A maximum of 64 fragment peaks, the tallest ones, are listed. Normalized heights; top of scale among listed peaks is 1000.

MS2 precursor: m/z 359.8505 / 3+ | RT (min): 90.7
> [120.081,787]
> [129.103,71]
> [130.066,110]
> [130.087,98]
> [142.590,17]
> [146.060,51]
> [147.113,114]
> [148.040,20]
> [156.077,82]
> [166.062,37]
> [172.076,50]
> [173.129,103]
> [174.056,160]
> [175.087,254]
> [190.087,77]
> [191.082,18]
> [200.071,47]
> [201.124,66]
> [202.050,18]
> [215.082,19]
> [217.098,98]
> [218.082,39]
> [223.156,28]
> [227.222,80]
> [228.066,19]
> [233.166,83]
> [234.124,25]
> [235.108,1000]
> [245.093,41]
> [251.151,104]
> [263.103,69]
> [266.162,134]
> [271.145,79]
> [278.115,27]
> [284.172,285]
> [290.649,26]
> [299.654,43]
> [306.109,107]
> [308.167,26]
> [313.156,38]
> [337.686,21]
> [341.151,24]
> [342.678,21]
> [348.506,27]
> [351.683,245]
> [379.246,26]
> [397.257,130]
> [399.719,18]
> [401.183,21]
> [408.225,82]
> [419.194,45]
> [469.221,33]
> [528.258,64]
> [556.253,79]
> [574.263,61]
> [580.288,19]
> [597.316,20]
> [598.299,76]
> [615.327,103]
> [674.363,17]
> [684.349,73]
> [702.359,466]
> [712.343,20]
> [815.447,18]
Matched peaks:
immonium F: 120.081
y1-H2O: 129.103
y1-NH3: 130.087
y2^2+: 142.590
y1: 147.113
int. LS-CO: 173.129
int. LS: 201.124
int. IH-CO: 223.156
a2: 235.108
b2-H2O: 245.093
int. IH: 251.151
b2: 263.103
y2-H2O: 266.162
int. SW[Dioxidation]-CO: 278.115
y2: 284.172
y4-NH3^2+: 299.654
int. SW[Dioxidation]: 306.109
y4^2+: 308.167
y5-H2O^2+: 342.678
y5^2+: 351.683
y3-H2O: 379.246
y3: 397.257
int. LSW[Dioxidation]-H2O: 401.183
y6^2+: 408.225
int. LSW[Dioxidation]: 419.194
int. W[Dioxidation]IH: 469.221
int. SW[Dioxidation]IH: 556.253
y4-H2O: 597.316
y4-NH3: 598.299
y4: 615.327
y5-H2O: 684.349
y5: 702.359
y6: 815.447
What it could be:
* DFLSW[Dioxidation]IHK: 90%
PTMs: dioxidation on W5; Theoretical neutral mass: 1076.5291 Da; Precursor mass error: +0.5 ppm; Bond coverage: 6 of 7; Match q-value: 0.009; Measured neutral mass: 1076.530 Da

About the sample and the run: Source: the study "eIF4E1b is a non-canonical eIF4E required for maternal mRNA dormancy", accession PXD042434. Source species: Danio rerio. Enzyme: trypsin. Fragmentation = HCD.